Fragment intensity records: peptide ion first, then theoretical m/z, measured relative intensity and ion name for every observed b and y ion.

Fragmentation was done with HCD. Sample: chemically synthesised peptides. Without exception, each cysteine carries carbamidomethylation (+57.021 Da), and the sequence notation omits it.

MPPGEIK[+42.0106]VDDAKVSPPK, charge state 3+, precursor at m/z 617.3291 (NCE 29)
"147.113","3" = y1+|"171.113","2" = y3++|"229.101","14" = b2+|"244.166","9" = y2+|"326.153","2" = b3+|
"341.218","25" = y3+|"363.729","8" = y7++|"398.207","2" = b7++|"421.243","7" = y8++|"428.250","8" = y4+|
"527.319","2" = y5+|"625.301","30" = b6+|"669.885","3" = y12++|"726.451","4" = y7+|"762.917","9" = y14++|
"811.443","100" = y15++|"859.970","19" = y16++|"956.505","9" = y9+|"1055.573","7" = y10+|"1225.679","4" = y11+

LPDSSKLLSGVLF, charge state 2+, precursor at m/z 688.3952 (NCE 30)
"166.086","42" = y1+|"211.144","10" = b2+|"279.170","100" = y2+|"326.171","6" = b3+|"413.203","5" = b4+|
"435.260","3" = y4+|"499.779","12" = b10++|"549.314","54" = b11++|"605.856","17" = b12++|"628.330","12" = b6+|
"631.853","19" = y12++|"741.414","20" = b7+|"854.498","17" = b8+|"941.530","7" = b9+|"963.587","3" = y9+|
"998.552","23" = b10+|"1050.619","5" = y10+|"1097.620","97" = b11+|"1165.646","12" = y11+|"1210.704","14" = b12+|
"1262.699","4" = y12+

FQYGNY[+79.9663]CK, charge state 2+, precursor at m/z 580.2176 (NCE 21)
"276.134","61" = b2+|"307.143","2" = y2+|"439.198","9" = b3+|"442.654","4" = y6++|"506.683","10" = y7++|
"550.173","2" = y3+|"664.216","2" = y4+|"721.237","28" = y5+|"853.292","1" = b6+|"884.301","100" = y6+

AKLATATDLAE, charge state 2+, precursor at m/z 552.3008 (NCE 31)
"148.060","100" = y1+|"200.139","9" = b2+|"219.098","67" = y2+|"313.223","5" = b3+|"332.182","3" = y3+|
"384.261","10" = b4+|"386.714","10" = b8++|"443.256","6" = b9++|"485.308","6" = b5+|"548.256","2" = y5+|
"556.345","8" = b6+|"619.293","1" = y6+|"657.393","5" = b7+|"720.341","1" = y7+|"772.420","54" = b8+|
"885.504","42" = b9+|"956.541","23" = b10+

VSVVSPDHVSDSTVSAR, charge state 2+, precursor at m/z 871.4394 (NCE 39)
"175.119","24" = y1+|"187.108","60" = b2+|"246.156","4" = y2+|"286.176","23" = b3+|"333.188","8" = y3+|
"432.257","8" = y4+|"529.765","19" = y10++|"533.304","5" = y5+|"620.336","80" = y6+|"635.805","11" = y12++|
"679.321","14" = y13++|"735.363","12" = y7+|"821.415","5" = b8+|"822.395","100" = y8+|"921.464","46" = y9+|
"1058.522","57" = y10+|"1173.549","13" = y11+|"1270.602","49" = y12+|"1357.634","28" = y13+|"1456.703","10" = y14+

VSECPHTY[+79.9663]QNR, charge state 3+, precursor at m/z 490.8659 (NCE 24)
"187.108","7" = b2+|"449.682","3" = y6++|"498.208","12" = y7++|"578.224","11" = y8++|"642.745","21" = y9++|
"660.250","1" = y4+|"686.261","100" = y10++|"761.298","2" = y5+|"995.409","3" = y7+

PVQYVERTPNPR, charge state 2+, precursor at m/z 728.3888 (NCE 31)
"175.119","50" = y1+|"197.128","50" = b2+|"272.172","59" = y2+|"325.187","100" = b3+|"370.712","43" = y6++|
"483.267","48" = y4+|"488.250","33" = b4+|"566.299","33" = y9++|"584.315","37" = y5+|"587.319","13" = b5+|
"630.328","35" = y10++|"679.862","13" = y11++|"716.361","30" = b6+|"740.416","39" = y6+|"872.462","17" = b7+|
"1184.606","89" = b10+|"1281.659","11" = b11+

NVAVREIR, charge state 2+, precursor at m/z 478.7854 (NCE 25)
"175.119","19" = y1+|"214.119","12" = b2+|"285.156","4" = b3+|"288.203","100" = y2+|"372.230","3" = y6++|
"417.246","1" = y3+|"421.764","1" = y7++|"540.325","3" = b5+|"669.368","98" = b6+|"743.452","4" = y6+|
"782.452","14" = b7+

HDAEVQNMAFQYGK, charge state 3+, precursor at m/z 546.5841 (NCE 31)
"147.113","21" = y1+|"204.134","20" = y2+|"253.093","23" = b2+|"276.624","3" = b5++|"321.666","3" = y5++|
"324.130","13" = b3+|"340.654","9" = b6++|"367.198","50" = y3+|"397.675","15" = b7++|"453.173","89" = b4+|
"463.195","11" = b8++|"495.256","25" = y4+|"552.241","75" = b5+|"642.325","84" = y5+|"680.300","45" = b6+|
"713.362","100" = y6+|"794.343","67" = b7+|"844.402","20" = y7+|"958.445","30" = y8+

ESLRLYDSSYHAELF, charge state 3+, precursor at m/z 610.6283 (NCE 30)
"166.086","100" = y1+|"217.082","2" = b2+|"279.170","11" = y2+|"486.267","1" = b4+|"526.256","2" = b9++|
"599.351","2" = b5+|"616.309","3" = y5+|"676.318","23" = b11++|"711.836","26" = b12++|"776.357","75" = b13++|
"779.372","2" = y6+|"807.402","3" = y13++|"832.899","16" = b14++|"866.404","1" = y7+|"877.441","8" = b7+|
"953.436","3" = y8+|"1051.505","3" = b9+|"1068.463","2" = y9+|"1214.569","13" = b10+

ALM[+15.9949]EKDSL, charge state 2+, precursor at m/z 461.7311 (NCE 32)
"132.102","26" = y1+|"185.128","44" = b2+|"219.134","9" = y2+|"332.164","6" = b3+|"334.161","3" = y3+|
"369.671","8" = y6++|"396.184","2" = b7++|"426.213","13" = y7++|"462.256","44" = y4+|"591.298","36" = y5+|
"704.328","4" = b6+|"738.334","100" = y6+|"791.360","9" = b7+|"851.418","6" = y7+

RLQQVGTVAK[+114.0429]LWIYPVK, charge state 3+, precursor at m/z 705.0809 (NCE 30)
"147.113","26" = y1+|"246.181","6" = y2+|"263.658","4" = b4++|"270.192","3" = b2+|"313.193","7" = b5++|
"341.703","6" = b6++|"343.234","100" = y3+|"392.227","12" = b7++|"398.251","10" = b3+|"441.761","4" = b8++|
"477.280","2" = b9++|"506.297","66" = y4+|"526.310","28" = b4+|"580.845","14" = y8++|"598.349","16" = b10++|
"616.364","20" = y9++|"619.381","33" = y5+|"625.378","32" = b5+|"654.891","10" = b11++|"665.898","5" = y10++|
"682.399","21" = b6+|"716.422","3" = y11++|"747.931","8" = b12++|"783.447","57" = b7+|"804.473","14" = b13++|
"805.461","99" = y6+|"882.516","65" = b8+|"886.004","14" = b14++|"918.545","74" = y7+|"953.553","70" = b9+|
"984.065","3" = b16++|"1160.683","23" = y8+|"1195.691","8" = b10+|"1231.720","28" = y9+|"1308.775","4" = b11+|
"1488.857","3" = y12+

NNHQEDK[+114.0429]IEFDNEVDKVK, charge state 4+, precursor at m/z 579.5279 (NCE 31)
"147.113","41" = y1+|"187.642","10" = y3++|"246.181","18" = y2+|"294.689","13" = y5++|"366.152","18" = b3+|
"374.276","22" = y3+|"416.232","32" = y7++|"489.303","100" = y4+|"490.713","44" = b7++|"494.211","14" = b4+|
"547.280","70" = y9++|"588.372","86" = y5+|"611.801","90" = y10++|"623.253","20" = b5+|"668.343","81" = y11++|
"696.340","22" = y16+++|"717.414","26" = y6+|"734.354","36" = y17+++|"742.824","31" = b11++|"799.845","20" = b12++|
"831.457","19" = y7+|"864.366","25" = b13++|"946.484","26" = y8+|"980.418","15" = b7+|"1093.552","20" = y9+|
"1222.595","18" = y10+